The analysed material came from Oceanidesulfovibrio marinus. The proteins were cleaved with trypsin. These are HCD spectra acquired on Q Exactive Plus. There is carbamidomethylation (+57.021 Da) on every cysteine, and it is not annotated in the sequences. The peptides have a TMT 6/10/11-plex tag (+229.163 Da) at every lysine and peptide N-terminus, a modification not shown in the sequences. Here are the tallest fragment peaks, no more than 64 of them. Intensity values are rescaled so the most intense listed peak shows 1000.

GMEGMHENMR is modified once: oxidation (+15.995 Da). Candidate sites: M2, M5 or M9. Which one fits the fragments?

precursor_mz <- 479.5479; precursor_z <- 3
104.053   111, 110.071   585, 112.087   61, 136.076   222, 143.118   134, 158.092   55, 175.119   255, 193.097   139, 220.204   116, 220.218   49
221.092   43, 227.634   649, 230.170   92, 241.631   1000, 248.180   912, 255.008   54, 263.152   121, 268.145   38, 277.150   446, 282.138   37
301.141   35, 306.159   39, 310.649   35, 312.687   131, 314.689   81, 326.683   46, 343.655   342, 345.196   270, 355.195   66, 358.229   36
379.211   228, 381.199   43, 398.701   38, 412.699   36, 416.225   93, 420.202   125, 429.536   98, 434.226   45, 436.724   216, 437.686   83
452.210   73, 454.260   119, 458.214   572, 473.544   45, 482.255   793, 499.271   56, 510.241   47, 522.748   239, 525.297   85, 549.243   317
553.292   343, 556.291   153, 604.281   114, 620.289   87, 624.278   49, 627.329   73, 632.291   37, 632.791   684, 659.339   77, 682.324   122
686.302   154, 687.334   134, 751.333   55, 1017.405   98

M2 is the modified position, so the peptide reads GM(ox)EGMHENMR. There is a fit between b2 at 434.226, y7++ at 437.686 and b4 at 620.289 and M2, and none between b2 at 434.226, y7++ at 437.686 and b4 at 620.289 and M5. Ion evidence (y5++ at 343.655, y3 at 420.202 and y5 at 686.302) fits M2, not M9.

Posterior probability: 99%
Interpreted peaks: 104.053 [M immonium], 110.071 [H immonium], 112.087 [R-NH3 immonium], 158.092 [y1-NH3], 175.119 [y1], 230.170 [whole tag], 306.159 [y2], 343.655 [y5++], 420.202 [y3], 434.226 [b2], 437.686 [y7++], 458.214 [p-CH4SO+++], 473.544 [p-H2O+++], 499.271 [b3-CH4SO], 549.243 [y4], 556.291 [b4-CH4SO], 620.289 [b4], 686.302 [y5], 687.334 [b5-CH4SO], 751.333 [b5]